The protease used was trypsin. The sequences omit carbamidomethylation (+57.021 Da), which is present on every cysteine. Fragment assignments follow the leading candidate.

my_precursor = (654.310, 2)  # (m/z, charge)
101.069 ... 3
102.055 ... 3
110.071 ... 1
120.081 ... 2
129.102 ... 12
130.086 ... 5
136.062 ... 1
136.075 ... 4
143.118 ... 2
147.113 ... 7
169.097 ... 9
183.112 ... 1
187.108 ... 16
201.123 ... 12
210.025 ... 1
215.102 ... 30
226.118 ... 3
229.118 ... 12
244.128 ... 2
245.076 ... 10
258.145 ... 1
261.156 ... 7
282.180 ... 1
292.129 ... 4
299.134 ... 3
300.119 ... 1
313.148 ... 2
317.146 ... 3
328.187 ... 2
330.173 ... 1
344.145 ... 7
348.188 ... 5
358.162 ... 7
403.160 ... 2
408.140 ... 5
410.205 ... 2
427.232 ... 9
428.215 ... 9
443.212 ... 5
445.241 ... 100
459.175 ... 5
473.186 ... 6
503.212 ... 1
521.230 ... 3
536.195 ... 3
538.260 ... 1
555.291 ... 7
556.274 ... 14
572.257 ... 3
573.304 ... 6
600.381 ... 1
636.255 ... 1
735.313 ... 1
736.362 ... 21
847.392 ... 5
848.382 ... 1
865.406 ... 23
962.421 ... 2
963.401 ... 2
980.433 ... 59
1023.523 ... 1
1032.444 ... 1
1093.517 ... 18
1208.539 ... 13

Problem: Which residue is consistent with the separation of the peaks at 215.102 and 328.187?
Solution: The match is leucine or isoleucine (L/I): gap 113.085, residue mass 113.084.

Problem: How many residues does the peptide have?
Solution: Length: 11 residues.

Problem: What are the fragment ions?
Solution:
ion	m/z
y(1)+	147.11
y(2)+	261.16
y(3)+	348.19
y(4)+	445.24
y(5)+	573.30
y(6)+	736.36
y(7)+	865.41
y(8)+	980.43
y(9)+	1093.52
y(10)+	1208.54
b(2)+	215.10
b(3)+	328.19
b(4)+	443.21
b(5)+	572.26
b(6)+	735.31
y(1)-H2O+	129.10
y(1)-NH3+	130.09
y(2)-NH3+	244.13
y(3)-H2O+	330.17
y(4)-H2O+	427.23
y(4)-NH3+	428.22
y(5)-H2O+	555.29
y(5)-NH3+	556.27
y(7)-H2O+	847.39
y(7)-NH3+	848.38
y(8)-H2O+	962.42
y(8)-NH3+	963.40
y(9)-H2O++	538.26
a(2)+	187.11
internal DI-CO	201.12
internal QP	226.12
internal DI	229.12
internal DE	245.08
internal YQ	292.13
internal PSN	299.13
internal QPS	313.15
internal DID	344.15
internal IDE	358.16
internal DEY	408.14
internal DIDE	473.19
internal DEYQ	536.20
Imm-E	102.06
Imm-Y	136.08

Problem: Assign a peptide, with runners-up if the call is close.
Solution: VDIDEYQPSNK [almost certain]